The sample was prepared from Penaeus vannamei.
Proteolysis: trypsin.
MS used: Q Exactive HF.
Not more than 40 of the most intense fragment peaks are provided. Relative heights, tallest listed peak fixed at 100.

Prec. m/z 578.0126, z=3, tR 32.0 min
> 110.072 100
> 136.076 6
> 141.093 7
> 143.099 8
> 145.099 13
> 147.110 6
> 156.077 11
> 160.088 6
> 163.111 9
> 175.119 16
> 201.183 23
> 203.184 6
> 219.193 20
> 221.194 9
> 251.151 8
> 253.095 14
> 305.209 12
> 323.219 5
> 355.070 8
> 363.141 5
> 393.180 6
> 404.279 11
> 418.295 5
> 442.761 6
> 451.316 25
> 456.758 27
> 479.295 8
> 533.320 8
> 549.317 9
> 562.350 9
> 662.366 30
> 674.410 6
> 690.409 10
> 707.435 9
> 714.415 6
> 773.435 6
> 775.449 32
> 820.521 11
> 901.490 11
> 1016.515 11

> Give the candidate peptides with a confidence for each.
* (itraq8)-VEEIHLQQK(itraq8)	99%

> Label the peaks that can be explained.
H immonium	110.072
b4	775.449
b3	662.366
b5²⁺	456.758
y1	451.316
b1	404.279
y4	820.521
y3-NH3	690.409
y3	707.435
y2-NH3	562.350
IH internal	251.151
b2	533.320
y5²⁺	479.295

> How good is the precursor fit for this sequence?
The calculated m/z is 578.0120, so the error is +1.1 ppm.

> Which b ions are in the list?
b1, b2, b3, b4 and b5.